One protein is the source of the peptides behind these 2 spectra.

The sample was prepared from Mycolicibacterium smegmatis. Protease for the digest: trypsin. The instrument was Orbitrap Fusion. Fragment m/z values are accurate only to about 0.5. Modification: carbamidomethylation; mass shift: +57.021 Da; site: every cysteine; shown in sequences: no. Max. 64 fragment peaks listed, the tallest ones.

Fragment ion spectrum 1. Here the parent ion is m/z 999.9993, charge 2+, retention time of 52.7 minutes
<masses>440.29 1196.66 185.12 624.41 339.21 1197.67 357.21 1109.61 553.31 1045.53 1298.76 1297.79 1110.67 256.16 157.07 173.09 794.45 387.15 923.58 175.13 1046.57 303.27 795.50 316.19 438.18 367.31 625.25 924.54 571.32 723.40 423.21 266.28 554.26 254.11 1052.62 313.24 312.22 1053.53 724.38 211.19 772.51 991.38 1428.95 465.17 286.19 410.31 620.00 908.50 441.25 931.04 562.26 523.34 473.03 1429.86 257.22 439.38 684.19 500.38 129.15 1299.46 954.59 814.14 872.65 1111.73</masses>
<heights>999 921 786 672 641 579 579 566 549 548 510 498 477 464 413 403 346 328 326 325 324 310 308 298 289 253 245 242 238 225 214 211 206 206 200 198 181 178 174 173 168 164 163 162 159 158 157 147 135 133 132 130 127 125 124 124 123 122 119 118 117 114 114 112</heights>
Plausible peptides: {"ALATVDMTSGEEAVAIHQR": "very strong, 99%"}
Annotation:
  157.07 a2 or y1-H2O
  175.13 y1
  185.12 b2
  256.16 b3
  286.19 y2-NH3
  303.27 y2
  339.21 b4-H2O
  357.21 b4
  423.21 y3-NH3
  440.29 y3
  441.25 y3 isotope
  553.31 y4 or b6-H2O
  571.32 b6
  624.41 y5
  625.25 y5 isotope
  723.40 y6
  772.51 y14++
  794.45 y7
  872.65 y16++
  923.58 y8
  924.54 y8 isotope
  991.38 parent-H2O++
  1052.62 y9
  1109.61 y10
  1110.67 y10 isotope
  1196.66 y11
  1197.67 y11 isotope
  1297.79 y12
  1298.76 y12 isotope

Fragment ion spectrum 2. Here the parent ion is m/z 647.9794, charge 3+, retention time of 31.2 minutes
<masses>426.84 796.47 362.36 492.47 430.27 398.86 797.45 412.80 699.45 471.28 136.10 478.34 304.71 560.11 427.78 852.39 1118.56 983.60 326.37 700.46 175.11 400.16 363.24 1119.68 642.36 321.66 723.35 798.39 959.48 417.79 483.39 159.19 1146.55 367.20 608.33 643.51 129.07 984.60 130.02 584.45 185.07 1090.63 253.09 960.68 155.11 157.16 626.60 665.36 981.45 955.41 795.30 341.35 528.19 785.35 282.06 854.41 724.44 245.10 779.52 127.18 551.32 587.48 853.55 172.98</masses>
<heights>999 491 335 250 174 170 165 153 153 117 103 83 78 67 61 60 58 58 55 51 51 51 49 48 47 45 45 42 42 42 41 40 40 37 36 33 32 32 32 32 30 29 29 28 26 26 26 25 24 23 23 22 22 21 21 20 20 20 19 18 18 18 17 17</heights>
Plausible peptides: {"RGSVAHDEMYPGPDGVVR": "very strong, 99%"}
Annotation:
  129.07 a1
  136.10 imm Y
  157.16 y1-H2O
  175.11 y1
  304.71 b6++
  321.66 y6++
  362.36 b7++
  398.86 y8++
  400.16 b4
  426.84 b8++
  430.27 y4
  471.28 b5
  492.47 b9++
  608.33 b6
  642.36 y6
  699.45 y7 or b13++
  723.35 b7
  724.44 b7 isotope
  785.35 b15++
  796.47 y8
  797.45 y8 isotope
  852.39 b8
  853.55 b8 isotope
  959.48 y9
  960.68 y9 isotope
  1090.63 y10
  1146.55 b10

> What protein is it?
Chorismate synthase (aroC, A0QWQ9).

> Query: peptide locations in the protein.
RGSVAHDEMYPGPDGVVR (272-289), ALATVDMTSGEEAVAIHQR (322-340).

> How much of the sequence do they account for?
The covered part amounts to 37 of 399 residues (9%).